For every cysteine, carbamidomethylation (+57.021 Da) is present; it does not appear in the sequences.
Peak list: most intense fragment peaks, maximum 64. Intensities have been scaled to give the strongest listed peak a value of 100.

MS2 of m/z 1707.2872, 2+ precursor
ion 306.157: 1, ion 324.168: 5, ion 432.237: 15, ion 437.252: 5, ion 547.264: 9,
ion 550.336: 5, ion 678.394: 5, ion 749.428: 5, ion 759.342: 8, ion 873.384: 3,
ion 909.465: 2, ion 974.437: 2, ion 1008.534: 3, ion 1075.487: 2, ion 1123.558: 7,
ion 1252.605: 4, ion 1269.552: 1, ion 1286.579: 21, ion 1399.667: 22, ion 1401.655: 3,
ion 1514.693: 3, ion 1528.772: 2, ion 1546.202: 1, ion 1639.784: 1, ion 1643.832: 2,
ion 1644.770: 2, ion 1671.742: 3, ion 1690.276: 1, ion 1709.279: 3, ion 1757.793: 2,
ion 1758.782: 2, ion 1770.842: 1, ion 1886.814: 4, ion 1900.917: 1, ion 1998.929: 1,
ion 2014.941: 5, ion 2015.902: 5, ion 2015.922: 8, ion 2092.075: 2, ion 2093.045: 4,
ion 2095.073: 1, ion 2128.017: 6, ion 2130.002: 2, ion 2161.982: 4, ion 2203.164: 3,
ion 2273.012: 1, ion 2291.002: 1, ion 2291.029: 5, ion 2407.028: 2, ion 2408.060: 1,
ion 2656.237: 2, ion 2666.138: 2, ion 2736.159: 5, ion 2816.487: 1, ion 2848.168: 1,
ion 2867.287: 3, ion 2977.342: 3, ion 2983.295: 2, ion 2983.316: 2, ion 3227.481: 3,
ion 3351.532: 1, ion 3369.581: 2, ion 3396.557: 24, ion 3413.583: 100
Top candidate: VSHLLQACVDEFKENEDLPNTTNPDDWAR (0.99)
Elemental formula: C146H221N41O52S
Precursor mass error: -0.9 ppm
Bonds covered: 23 of 28
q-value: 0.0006
From protein: AAA ATPase forming ring-shaped complexes (arc, A0ABY3ZAC1)
Organism: Streptomyces rimosus
Order taken from the database: V1-S2, P19-N20, P24-D25, W27-R29
Ions assigned:
306.157  b3-H2O
324.168  b3
432.237  y3
437.252  b4
547.264  y4
550.336  b5
678.394  b6
749.428  b7
759.342  y6
873.384  y7
909.465  b8
974.437  y8
1008.534  b9
1075.487  y9
1123.558  b10
1252.605  b11
1269.552  y11-NH3
1286.579  y11
1399.667  b12
1514.693  y13
1639.784  b14-NH3
1757.793  y15
1758.782  y15 isotope
1770.842  b15
1886.814  y16
2014.941  b17
2128.017  b18
2161.982  y18
2273.012  y19-H2O
2291.029  y19
2977.342  y25
3227.481  y27
3413.583  parent

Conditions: The biological source of the sample is Streptomyces rimosus subsp. rimosus. The sample: material: cells. The protease here was trypsin. The instrument used was Q Exactive HF. Note that fragments of known charge are reported as if singly charged.